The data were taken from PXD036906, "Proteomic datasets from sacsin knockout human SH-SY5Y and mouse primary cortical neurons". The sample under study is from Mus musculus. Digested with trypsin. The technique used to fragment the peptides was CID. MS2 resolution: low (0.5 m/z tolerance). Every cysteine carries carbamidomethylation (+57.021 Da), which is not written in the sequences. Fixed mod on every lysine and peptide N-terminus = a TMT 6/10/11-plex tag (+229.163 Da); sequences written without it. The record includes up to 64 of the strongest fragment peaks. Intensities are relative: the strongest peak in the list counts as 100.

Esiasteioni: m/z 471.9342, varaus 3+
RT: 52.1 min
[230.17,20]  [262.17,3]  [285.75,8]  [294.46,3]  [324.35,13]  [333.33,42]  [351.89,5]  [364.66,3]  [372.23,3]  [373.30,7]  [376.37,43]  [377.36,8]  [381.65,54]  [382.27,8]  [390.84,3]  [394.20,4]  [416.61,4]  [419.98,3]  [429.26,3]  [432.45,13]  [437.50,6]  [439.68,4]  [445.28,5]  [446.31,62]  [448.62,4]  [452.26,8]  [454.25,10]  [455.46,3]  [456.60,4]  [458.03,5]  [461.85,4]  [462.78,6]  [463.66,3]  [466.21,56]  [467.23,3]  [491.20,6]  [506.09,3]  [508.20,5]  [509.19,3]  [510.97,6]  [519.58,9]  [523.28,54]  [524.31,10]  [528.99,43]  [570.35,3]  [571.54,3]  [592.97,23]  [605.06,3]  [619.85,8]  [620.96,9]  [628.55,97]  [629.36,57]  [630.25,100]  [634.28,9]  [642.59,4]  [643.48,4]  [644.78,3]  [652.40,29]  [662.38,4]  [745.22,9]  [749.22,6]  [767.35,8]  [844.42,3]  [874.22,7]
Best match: FNRDEFK
Confidence: near certain
Elemental formula: C59[13C]8H102N14[15N]2O17 | Share of listed intensity explained: 37% | Backbone bonds with an ion: 5 of 6 | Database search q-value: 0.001 | Measured neutral mass: 1412.781 Da | Residues whose order the peaks leave open: F1-N2
Peak identities: b5++ 446.31, p-H2O+++ 466.21, y2 523.28, b4++ 381.65, y1 376.37, y3 652.40, b3++ 324.35, y2 iso1 524.31, y6++ or b6++ 519.58, y3-H2O 634.28, y4 767.35, b2 491.20